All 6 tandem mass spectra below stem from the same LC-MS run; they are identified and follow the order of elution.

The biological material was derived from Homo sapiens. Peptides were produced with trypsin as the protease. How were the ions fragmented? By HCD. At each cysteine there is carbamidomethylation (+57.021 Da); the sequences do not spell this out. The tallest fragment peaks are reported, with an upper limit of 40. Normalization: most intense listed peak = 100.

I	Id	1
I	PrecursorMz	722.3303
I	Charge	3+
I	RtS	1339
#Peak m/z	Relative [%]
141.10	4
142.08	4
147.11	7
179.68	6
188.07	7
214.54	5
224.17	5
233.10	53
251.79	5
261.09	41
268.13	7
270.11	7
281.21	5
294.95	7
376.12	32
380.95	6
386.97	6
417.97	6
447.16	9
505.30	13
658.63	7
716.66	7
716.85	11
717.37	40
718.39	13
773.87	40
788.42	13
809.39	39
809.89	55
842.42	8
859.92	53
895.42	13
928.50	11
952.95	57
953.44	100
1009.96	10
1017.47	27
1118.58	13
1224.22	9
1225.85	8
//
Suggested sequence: MEDATANGQEDSKAPDGSTLK - 0.99
Molecular formula: C86H141N25O38S | Error: +4.6 ppm | Share of listed intensity explained: 69%
Peaks accounted for:
147.11: y1
505.30: y5
717.37: y7
788.42: y8
1118.58: y11
716.85: y14^2
773.87: y15^2
809.39: y16^2
859.92: y17^2
895.42: y18^2
952.95: y19^2
1017.47: y20^2
261.09: b2
376.12: b3
447.16: b4
233.10: a2
716.66: parent-NH3^3
270.11: PDG internal
809.89: y16^2 iso1

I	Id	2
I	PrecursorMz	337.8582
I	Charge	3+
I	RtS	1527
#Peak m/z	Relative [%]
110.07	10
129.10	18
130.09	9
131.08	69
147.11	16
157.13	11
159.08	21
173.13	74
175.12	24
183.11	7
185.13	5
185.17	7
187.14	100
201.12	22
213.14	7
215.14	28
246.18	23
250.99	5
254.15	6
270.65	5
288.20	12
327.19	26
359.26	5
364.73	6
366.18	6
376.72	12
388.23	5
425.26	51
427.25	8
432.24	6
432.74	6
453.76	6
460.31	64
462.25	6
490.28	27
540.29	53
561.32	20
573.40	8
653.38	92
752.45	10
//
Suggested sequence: SATVIDHLR - 0.99
Molecular formula: C43H74N14O14 | Error: +1.9 ppm | Share of listed intensity explained: 58%
Peaks accounted for:
175.12: y1
288.20: y2
425.26: y3
213.14: y3^2
540.29: y4
270.65: y4^2
653.38: y5
327.19: y5^2
752.45: y6
376.72: y6^2
427.25: y7^2
159.08: b2
453.76: y8-H2O^2
131.08: a2
173.13: TV-CO internal
183.11: TV-H2O internal
201.12: TV internal
366.18: IDH internal
110.07: imm(H)

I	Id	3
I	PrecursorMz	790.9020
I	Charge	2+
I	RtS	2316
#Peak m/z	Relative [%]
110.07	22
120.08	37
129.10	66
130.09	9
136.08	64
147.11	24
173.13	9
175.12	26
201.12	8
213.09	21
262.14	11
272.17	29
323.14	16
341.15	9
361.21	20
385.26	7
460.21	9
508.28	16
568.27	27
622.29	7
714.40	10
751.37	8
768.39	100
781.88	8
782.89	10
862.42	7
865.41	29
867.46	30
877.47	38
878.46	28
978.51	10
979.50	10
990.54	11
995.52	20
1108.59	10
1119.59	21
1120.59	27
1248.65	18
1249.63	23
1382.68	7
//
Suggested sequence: ETQNLQVPYFVDK - 0.99
Molecular formula: C72H109N17O23 | Error: +0.8 ppm | Share of listed intensity explained: 56%
Peaks accounted for:
147.11: y1
262.14: y2
361.21: y3
508.28: y4
768.39: y6
867.46: y7
995.52: y8
1108.59: y9
129.10: y1-H2O
130.09: y1-NH3
751.37: y6-NH3
213.09: b2-H2O
341.15: b3-H2O
568.27: b5-H2O
622.29: PYFVD internal
120.08: imm(F)
136.08: imm(Y)

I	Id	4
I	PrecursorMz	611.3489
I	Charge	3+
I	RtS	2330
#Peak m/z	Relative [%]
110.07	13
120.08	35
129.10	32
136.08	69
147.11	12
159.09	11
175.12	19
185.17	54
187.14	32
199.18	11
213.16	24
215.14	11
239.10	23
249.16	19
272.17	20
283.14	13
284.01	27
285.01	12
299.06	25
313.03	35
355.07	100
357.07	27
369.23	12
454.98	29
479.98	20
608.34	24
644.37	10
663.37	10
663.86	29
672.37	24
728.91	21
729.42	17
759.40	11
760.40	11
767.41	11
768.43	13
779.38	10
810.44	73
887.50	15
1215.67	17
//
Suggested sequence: VIYLQGSALKDQDLLR - 0.99
Molecular formula: C82H138N22O25 | Error: +2.5 ppm | Share of listed intensity explained: 41%
Peaks accounted for:
175.12: y1
644.37: y5
759.40: y6
887.50: y7
1215.67: y11
608.34: y11^2
672.37: y12^2
728.91: y13^2
810.44: y14^2
213.16: b2
663.37: y12-H2O^2
663.86: y12-NH3^2
185.17: a2
136.08: imm(Y)

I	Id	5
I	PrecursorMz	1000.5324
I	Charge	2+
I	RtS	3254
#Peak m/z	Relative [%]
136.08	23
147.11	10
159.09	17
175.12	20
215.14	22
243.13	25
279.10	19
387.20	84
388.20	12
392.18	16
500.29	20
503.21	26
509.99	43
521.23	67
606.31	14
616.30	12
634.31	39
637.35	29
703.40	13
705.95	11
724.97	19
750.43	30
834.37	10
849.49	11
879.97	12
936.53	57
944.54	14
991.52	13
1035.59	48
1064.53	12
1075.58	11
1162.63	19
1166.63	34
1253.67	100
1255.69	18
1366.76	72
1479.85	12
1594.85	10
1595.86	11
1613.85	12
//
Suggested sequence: EIYDIISMVSVIHIPDR - 0.99
Molecular formula: C90H146N22O27S | Error: +2.7 ppm | Share of listed intensity explained: 80%
Peaks accounted for:
175.12: y1
387.20: y3
500.29: y4
637.35: y5
750.43: y6
849.49: y7
936.53: y8
1035.59: y9
1166.63: y10
1253.67: y11
1366.76: y12
1479.85: y13
1594.85: y14
243.13: b2
521.23: b4
634.31: b5
1064.53: b9
1613.85: b14
503.21: b4-H2O
616.30: b5-H2O
1595.86: b14-H2O
215.14: a2
606.31: a5
991.52: parent-H2O^2
279.10: YD internal
392.18: IYD internal
136.08: imm(Y)

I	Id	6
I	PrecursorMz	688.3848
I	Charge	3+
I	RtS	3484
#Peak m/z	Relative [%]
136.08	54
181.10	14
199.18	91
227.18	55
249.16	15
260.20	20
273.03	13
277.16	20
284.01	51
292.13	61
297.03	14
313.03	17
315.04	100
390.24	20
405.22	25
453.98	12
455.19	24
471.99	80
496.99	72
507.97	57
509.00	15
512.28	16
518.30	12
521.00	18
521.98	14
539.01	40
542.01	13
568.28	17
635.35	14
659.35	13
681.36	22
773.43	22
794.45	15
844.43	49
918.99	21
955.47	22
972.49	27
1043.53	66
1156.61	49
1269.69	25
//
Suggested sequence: ILYQYLLLAQGQFHDLK - 0.99
Molecular formula: C99H151N23O25 | Error: +3.6 ppm | Share of listed intensity explained: 59%
Peaks accounted for:
260.20: y2
512.28: y4
659.35: y5
844.43: y7
972.49: y8
1043.53: y9
1156.61: y10
1269.69: y11
635.35: y11^2
773.43: y13^2
918.99: y15^2
227.18: b2
390.24: b3
518.30: b4
681.36: b5
794.45: b6
955.47: y8-NH3
199.18: a2
249.16: LY-CO internal
277.16: LY internal
292.13: YQ internal
405.22: LYQ internal
455.19: YQY internal
568.28: LYQY internal
136.08: imm(Y)